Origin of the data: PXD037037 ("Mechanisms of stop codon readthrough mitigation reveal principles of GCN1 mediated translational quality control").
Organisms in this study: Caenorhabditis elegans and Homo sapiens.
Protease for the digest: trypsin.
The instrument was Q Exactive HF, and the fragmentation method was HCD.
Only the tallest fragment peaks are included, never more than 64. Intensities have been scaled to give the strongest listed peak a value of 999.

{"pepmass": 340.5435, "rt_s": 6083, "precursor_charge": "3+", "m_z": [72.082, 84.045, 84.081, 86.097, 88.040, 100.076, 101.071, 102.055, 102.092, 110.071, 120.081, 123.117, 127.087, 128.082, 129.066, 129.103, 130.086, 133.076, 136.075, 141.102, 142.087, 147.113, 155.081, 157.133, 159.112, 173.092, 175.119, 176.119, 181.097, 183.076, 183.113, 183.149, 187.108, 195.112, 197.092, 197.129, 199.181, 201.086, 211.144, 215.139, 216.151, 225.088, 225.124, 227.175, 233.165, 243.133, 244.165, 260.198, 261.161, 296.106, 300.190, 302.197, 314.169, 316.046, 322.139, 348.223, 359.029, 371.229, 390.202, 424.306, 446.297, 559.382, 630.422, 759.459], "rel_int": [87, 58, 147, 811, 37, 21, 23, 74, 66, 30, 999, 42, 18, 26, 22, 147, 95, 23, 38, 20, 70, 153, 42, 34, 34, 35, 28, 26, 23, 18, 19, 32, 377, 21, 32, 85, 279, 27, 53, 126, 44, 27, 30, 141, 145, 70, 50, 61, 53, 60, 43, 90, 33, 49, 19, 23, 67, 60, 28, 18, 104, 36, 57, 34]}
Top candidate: FLEAIK(+58.01)IK (confidence 0.75)
Neutral mass: 1018.609 Da
Ions assigned: 84.045 -> Imm-E-H2O, 84.081 -> Imm-K-NH3, 86.097 -> Imm-L/I, 102.055 -> Imm-E, 120.081 -> Imm-F, 129.103 -> y1-H2O, 130.086 -> y1-NH3, 147.113 -> y1, 173.092 -> EA-CO internal, 183.076 -> EA-H2O internal, 201.086 -> EA internal, 215.139 -> y3-NH3²⁺, 225.124 -> LE-H2O internal, 233.165 -> a2, 243.133 -> LE internal, 260.198 -> y2, 261.161 -> b2, 300.190 -> IK(+58.01) internal, 314.169 -> LEA internal, 371.229 -> y6-H2O²⁺, 390.202 -> b3, 446.297 -> y3, 559.382 -> y4, 630.422 -> y5, 759.459 -> y6